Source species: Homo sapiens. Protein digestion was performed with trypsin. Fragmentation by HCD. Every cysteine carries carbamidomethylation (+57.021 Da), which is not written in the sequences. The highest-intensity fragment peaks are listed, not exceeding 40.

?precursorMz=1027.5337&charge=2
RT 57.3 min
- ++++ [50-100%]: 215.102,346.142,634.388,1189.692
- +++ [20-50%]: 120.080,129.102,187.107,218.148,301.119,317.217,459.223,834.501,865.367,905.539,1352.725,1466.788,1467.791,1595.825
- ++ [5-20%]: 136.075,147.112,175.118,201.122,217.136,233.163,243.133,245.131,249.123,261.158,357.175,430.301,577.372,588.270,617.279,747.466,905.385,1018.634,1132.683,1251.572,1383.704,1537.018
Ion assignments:
120.080,imm(F)
129.102,y1-H2O
136.075,imm(Y)
147.112,y1
187.107,a2
201.122,y2-NH3
215.102,b2
217.136,int(ML-CO)
218.148,y2
233.163,int(FL-CO)
243.133,int(LE)
245.131,int(ML)
261.158,int(FL)
317.217,y3
346.142,b3
357.175,int(LEN)
430.301,y4
459.223,b4
577.372,y5
588.270,b5
634.388,y6
747.466,y7
834.501,y8
865.367,b7
905.539,y9
1018.634,y10
1132.683,y11
1189.692,y12
1352.725,y13
1466.788,y14
1467.791,y14 iso1
1595.825,y15
Possible peptides:
#1 DVMLENYGNLASLGFLVAK (prob. 99%)
Modified residues: none
Molecular formula: C93H148N22O28S
Explained intensity: 90%
Protein's organism: Homo sapiens
Neutral mass: 2053.053 Da